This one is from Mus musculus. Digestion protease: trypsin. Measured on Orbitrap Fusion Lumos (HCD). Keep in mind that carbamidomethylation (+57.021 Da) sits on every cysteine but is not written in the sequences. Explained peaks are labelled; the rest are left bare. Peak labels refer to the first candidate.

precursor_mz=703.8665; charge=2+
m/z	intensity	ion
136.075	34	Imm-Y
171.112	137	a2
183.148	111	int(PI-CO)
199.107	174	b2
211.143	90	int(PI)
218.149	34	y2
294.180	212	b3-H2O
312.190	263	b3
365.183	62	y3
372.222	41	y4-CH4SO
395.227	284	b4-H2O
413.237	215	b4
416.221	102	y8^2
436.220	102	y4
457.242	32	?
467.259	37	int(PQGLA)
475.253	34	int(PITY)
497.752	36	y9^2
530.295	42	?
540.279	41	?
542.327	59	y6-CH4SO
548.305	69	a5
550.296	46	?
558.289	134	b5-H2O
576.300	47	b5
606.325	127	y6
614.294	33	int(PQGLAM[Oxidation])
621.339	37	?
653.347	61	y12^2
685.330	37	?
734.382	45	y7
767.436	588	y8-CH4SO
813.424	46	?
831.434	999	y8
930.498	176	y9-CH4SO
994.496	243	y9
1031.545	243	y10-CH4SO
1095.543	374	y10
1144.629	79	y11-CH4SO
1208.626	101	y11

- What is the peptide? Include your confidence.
  TPITYPQGLAM[Oxidation]AK
Estimated probability: 99%

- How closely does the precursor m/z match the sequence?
  The error is -6.5 ppm relative to the theoretical m/z of 703.8710.